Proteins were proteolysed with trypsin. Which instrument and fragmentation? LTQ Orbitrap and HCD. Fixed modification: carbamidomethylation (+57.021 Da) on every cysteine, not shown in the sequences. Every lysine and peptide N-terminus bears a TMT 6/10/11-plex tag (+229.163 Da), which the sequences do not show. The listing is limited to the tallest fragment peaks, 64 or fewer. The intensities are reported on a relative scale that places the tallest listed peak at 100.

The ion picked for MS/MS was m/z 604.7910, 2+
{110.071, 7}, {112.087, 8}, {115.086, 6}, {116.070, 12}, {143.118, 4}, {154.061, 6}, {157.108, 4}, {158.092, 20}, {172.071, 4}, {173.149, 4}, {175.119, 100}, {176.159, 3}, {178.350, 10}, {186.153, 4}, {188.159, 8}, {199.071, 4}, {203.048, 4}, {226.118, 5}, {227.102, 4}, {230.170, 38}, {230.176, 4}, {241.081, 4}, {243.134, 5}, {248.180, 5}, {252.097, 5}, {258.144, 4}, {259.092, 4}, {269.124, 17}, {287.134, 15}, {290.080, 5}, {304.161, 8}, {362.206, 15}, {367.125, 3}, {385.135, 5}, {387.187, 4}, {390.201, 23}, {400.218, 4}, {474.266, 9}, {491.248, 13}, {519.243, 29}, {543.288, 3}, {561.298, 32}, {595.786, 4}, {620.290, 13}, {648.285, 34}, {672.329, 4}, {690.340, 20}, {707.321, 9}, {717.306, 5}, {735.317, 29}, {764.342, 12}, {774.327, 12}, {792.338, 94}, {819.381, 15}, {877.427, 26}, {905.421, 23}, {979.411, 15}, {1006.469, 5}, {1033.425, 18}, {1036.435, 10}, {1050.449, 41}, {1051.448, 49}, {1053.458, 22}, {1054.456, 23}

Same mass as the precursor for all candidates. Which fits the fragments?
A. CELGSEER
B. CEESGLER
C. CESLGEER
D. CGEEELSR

B: CEESGLER. Matched ions (b and y): 7 for A, 12 for B, 7 for C and 3 for D.

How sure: very strong, 99%
Peak annotations:
mz,ion
175.119,y1+
792.338,b5+
230.170,tag ion
648.285,b3+
561.298,y5+
519.243,b2+
735.317,b4+
877.427,a6+
390.201,b1+
905.421,b6+
690.340,y6+
158.092,y1-NH3+
819.381,y7+
362.206,a1+
287.134,y2-NH3+
620.290,a3+
491.248,a2+
774.327,b5-H2O+
764.342,a5+
707.321,a4+
474.266,y4+
304.161,y2+
112.087,immonium R-NH3
243.134,internal LE
717.306,b4-H2O+
259.092,internal EE
387.187,internal ESGL
400.218,y3-NH3+
258.144,internal SGL
595.786,precursor-H2O++
241.081,internal EE-H2O
157.108,y1-H2O+
672.329,y6-H2O+
543.288,y5-H2O+